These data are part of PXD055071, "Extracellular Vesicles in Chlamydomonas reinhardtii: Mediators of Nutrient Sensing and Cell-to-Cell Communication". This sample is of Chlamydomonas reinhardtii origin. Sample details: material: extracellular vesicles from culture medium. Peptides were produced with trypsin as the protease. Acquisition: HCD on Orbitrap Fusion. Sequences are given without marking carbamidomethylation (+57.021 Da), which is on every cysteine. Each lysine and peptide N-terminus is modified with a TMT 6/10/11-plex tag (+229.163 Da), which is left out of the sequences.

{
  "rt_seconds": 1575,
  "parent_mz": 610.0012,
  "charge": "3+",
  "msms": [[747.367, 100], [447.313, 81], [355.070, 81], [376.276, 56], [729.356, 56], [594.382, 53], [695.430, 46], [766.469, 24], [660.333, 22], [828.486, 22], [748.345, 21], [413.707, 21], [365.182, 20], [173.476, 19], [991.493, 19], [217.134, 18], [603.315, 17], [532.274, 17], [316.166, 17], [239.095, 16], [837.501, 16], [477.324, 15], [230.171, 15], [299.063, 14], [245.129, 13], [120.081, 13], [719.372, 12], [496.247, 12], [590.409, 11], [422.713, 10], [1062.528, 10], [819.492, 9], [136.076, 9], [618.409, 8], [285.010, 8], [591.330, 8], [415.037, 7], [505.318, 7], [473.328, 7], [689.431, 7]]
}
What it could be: {"CAAAGSPFAATFAK": "99%"}
Mods: only the fixed ones
Molecular formula: C77[13C]8H132N18[15N]2O22S
Calculated mass: 1826.9755 Da
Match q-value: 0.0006
Stretches of unproven order: C1-A3, P7-F8
What each peak is: 120.081 = imm(F), 217.134 = internal-PF-CO, 230.171 = intact tag, 245.129 = internal-PF, 316.166 = internal-PFA, 376.276 = y1, 447.313 = y2, 532.274 = b3, 594.382 = y3, 603.315 = b4, 660.333 = b5, 695.430 = y4, 719.372 = a6, 729.356 = b6-H2O, 747.367 = b6, 766.469 = y5, 819.492 = y6-H2O, 837.501 = y6, 991.493 = b8, 1062.528 = b9